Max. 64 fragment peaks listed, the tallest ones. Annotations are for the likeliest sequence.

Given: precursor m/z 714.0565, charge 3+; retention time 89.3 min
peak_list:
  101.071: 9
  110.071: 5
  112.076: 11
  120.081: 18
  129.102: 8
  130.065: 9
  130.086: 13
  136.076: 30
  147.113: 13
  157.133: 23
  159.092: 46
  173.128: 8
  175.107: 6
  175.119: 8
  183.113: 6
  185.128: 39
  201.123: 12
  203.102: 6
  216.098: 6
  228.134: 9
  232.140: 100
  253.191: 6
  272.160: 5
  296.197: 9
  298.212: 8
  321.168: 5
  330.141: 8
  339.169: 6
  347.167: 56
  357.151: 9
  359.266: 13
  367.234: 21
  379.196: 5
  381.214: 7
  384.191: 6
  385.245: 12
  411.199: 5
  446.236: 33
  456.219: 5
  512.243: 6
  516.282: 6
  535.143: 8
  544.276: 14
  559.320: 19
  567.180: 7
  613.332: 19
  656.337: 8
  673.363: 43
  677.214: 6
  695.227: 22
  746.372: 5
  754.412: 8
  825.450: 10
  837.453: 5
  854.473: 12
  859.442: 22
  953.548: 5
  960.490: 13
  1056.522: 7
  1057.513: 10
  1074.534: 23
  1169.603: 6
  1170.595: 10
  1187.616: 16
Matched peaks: 175.119 [y1], 232.140 [y2], 347.167 [y3], 446.236 [y4], 559.320 [y5], 673.363 [y6], 859.442 [y7], 960.490 [y8], 1074.534 [y9], 1187.616 [y10], 185.128 [b2], 298.212 [b3], 385.245 [b4], 854.473 [b9], 953.548 [b10], 330.141 [y3-NH3], 656.337 [y6-NH3], 1056.522 [y9-H2O], 1057.513 [y9-NH3], 1169.603 [y10-H2O], 1170.595 [y10-NH3], 367.234 [b4-H2O], 837.453 [b9-NH3], 157.133 [a2], 173.128 [internal LS-CO], 183.113 [internal LS-H2O], 201.123 [internal LS], 216.098 [internal NT], 228.134 [internal QV], 272.160 [internal ALS], 357.151 [internal GGNQ], 101.071 [imm. Q], 159.092 [imm. W]
Peptide: LALSLGGNQVLNTWNLVN(+0.98)GR (0.99)
Molecular formula: C94H154N28O29
Theoretical neutral mass: 2139.1437 Da
Backbone bonds with an ion: 14 of 19
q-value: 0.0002
Source protein: Uncharacterized protein (CG12608, C5I7E2)
Order not fixed by the main ion series: L1-A2, L5-Q9

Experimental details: Sample from Drosophila melanogaster. Protein cleavage by trypsin. Measured on Q Exactive (HCD).